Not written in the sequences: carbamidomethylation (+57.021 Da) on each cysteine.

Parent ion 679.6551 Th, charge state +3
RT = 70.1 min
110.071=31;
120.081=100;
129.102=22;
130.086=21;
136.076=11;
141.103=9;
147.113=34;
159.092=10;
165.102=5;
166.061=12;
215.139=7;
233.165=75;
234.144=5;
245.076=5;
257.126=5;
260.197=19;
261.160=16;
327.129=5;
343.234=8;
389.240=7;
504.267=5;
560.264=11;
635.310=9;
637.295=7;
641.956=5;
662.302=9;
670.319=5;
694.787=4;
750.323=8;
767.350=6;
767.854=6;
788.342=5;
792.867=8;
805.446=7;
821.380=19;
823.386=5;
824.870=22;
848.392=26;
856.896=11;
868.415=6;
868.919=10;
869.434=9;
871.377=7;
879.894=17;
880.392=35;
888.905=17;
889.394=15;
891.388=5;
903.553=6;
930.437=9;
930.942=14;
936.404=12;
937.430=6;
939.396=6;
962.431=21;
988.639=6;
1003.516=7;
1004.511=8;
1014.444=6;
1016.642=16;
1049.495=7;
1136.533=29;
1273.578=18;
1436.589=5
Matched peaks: y(1) +K = 147.113; y(2) +I = 260.197; y(3) +E = 389.240; y(4) +D = 504.267; y(5) +M = 635.310; y(6) +W = 821.380; y(7) +D = 936.404; y(8) +I = 1049.495; y(9) +S = 1136.533; y(10) +H = 1273.578; y(10)(2+) = 637.295; y(14)(2+) = 888.905; y(15)(2+) +F = 962.431; y(15)(3+) = 641.956; b(2) +LF = 261.160; b(12)(2+) = 767.350; b(13)(2+) +D = 824.870; b(14)(2+) +E = 889.394; y(1)-H2O = 129.102; y(1)-NH3 = 130.086; y(9)-NH3(2+) = 560.264; y(14)-CH4SO(2+) = 856.896; y(14)-H2O(2+) = 879.894; y(15)-CH4SO(2+) = 930.437; b(14)-H2O(2+) = 880.392; a(2) = 233.165; int DE = 245.076; immonium H = 110.071; immonium F = 120.081; immonium W = 159.092; b(12)(2+) 13C = 767.854; y(15)-CH4SO(2+) 13C = 930.942
Peptide call: LFQDM[+15.9949]LHSIDWMDEIK (prob. 99%)
Mods: oxidation on M5
Molecular formula: C91H137N21O28S2
Calculated monoisotopic mass: 2035.9383 Da
Mass error: +2.5 ppm
Share of listed intensity explained: 72%
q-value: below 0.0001
Observed mass: 2035.943 Da
Order taken from the database: Q3-L6

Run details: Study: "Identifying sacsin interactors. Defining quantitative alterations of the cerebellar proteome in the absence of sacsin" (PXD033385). Species in the dataset: Homo sapiens and Mus musculus. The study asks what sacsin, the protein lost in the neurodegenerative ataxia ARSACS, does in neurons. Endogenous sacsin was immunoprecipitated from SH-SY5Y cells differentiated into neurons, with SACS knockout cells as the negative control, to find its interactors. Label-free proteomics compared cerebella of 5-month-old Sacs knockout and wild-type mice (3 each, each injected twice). Recorded for this sample: strain: C57BL/6; material: cerebellum; genotype: Sacs knockout; extract: whole tissue lysate (8 M urea); method: Orbitrap Exploris 480. The proteins were cleaved with trypsin. Method used for fragmentation: HCD.